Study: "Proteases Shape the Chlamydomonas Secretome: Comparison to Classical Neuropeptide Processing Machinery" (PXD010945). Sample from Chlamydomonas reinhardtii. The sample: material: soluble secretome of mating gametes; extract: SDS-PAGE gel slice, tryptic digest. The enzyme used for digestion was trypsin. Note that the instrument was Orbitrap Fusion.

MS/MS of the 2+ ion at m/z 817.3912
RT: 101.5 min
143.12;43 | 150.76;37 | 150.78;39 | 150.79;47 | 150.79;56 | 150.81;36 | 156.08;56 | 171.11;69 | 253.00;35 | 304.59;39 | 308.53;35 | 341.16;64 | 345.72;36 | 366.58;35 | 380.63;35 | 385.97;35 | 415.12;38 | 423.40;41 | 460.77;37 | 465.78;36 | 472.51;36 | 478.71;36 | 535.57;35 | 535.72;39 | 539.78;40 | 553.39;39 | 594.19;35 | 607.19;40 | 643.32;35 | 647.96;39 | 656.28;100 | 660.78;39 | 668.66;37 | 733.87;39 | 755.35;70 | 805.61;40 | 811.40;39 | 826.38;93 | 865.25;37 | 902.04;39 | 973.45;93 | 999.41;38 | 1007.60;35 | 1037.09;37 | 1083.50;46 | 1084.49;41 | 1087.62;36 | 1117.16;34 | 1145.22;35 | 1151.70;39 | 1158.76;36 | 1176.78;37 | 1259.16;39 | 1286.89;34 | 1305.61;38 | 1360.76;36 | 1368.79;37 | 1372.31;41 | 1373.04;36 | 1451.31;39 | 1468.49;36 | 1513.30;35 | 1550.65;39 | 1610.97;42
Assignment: VAASGFQFAVWEGQH
Estimated probability: 99%
Modifications: none
Chemical formula: C76H104N20O21
Precursor error: -0.4 ppm
Explained intensity: 28%
Backbone bonds with an ion: 8 of 14
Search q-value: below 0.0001
Neutral mass: 1632.768 Da
Peak labels:
143.12;43 "a2" | 150.76;37 "?" | 150.78;39 "?" | 150.79;47 "?" | 150.79;56 "?" | 150.81;36 "?" | 156.08;56 "y1" | 171.11;69 "b2" | 253.00;35 "?" | 304.59;39 "?" | 308.53;35 "?" | 341.16;64 "y3" | 345.72;36 "?" | 366.58;35 "?" | 380.63;35 "?" | 385.97;35 "?" | 415.12;38 "?" | 423.40;41 "?" | 460.77;37 "?" | 465.78;36 "?" | 472.51;36 "?" | 478.71;36 "?" | 535.57;35 "?" | 535.72;39 "?" | 539.78;40 "?" | 553.39;39 "?" | 594.19;35 "?" | 607.19;40 "?" | 643.32;35 "b7-H2O" | 647.96;39 "?" | 656.28;100 "y5" | 660.78;39 "?" | 668.66;37 "?" | 733.87;39 "?" | 755.35;70 "y6" | 805.61;40 "?" | 811.40;39 "?" | 826.38;93 "y7" | 865.25;37 "?" | 902.04;39 "?" | 973.45;93 "y8" | 999.41;38 "?" | 1007.60;35 "?" | 1037.09;37 "?" | 1083.50;46 "y9-H2O" | 1084.49;41 "y9-NH3" | 1087.62;36 "?" | 1117.16;34 "?" | 1145.22;35 "?" | 1151.70;39 "?" | 1158.76;36 "?" | 1176.78;37 "?" | 1259.16;39 "?" | 1286.89;34 "?" | 1305.61;38 "y11" | 1360.76;36 "?" | 1368.79;37 "?" | 1372.31;41 "?" | 1373.04;36 "?" | 1451.31;39 "?" | 1468.49;36 "?" | 1513.30;35 "?" | 1550.65;39 "?" | 1610.97;42 "?"